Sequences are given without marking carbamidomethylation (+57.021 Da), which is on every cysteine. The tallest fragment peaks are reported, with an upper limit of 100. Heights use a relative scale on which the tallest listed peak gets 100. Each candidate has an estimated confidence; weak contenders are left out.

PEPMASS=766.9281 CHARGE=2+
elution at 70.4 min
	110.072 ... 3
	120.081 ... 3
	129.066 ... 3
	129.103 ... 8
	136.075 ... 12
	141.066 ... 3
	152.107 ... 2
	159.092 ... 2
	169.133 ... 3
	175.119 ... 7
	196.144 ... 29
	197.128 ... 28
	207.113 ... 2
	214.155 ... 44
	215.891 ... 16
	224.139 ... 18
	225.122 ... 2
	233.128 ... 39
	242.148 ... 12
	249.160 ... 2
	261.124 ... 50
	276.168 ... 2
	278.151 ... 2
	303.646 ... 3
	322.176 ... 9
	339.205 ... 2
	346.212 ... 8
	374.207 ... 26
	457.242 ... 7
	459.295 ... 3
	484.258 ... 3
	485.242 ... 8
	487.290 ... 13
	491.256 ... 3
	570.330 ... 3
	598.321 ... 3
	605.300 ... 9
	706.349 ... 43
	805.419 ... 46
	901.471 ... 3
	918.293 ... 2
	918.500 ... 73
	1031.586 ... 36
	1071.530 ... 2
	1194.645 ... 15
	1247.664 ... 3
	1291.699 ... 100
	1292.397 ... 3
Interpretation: QLPYILVTNNTTR
Match probability: 99%
PTMs: none | Molecular formula: C68H113N19O21 | Calculated monoisotopic mass: 1531.8358 Da | Mass error: +3.8 ppm | Share of listed intensity explained: 80% | Bonds covered: 10 of 12 | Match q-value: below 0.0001 | Protein: TIGR01457 family HAD-type hydrolase (IGS65_001570, A0AAX1K330) | Precursor neutral mass: 1531.842 Da
Fragment matches:
136.075 → immonium Y
175.119 → y(1)
214.155 → a(2)
224.139 → b(2)-H2O
225.122 → b(2)-NH3
233.128 → int. PY-CO
242.148 → b(2)
261.124 → int. PY
276.168 → y(2)
322.176 → b(3)-NH3
339.205 → b(3)
374.207 → int. LPY
484.258 → b(4)-H2O
485.242 → b(4)-NH3
487.290 → int. LPYI
491.256 → y(4)
598.321 → b(5)-NH3
605.300 → y(5)
706.349 → y(6)
805.419 → y(7)
901.471 → y(8)-NH3
918.500 → y(8)
1031.586 → y(9)
1194.645 → y(10)
1291.699 → y(11)

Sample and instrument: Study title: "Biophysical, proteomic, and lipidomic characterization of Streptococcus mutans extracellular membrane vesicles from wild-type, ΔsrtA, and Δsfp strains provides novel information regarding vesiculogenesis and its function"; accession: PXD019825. This sample is of Streptococcus mutans serotype C origin. Recorded for this sample: material: cytoplasmic membrane; medium: Terleckyj defined medium; genotype: srtA deletion. Proteins were cut into peptides with trypsin. Mass spectrometer: Q Exactive HF.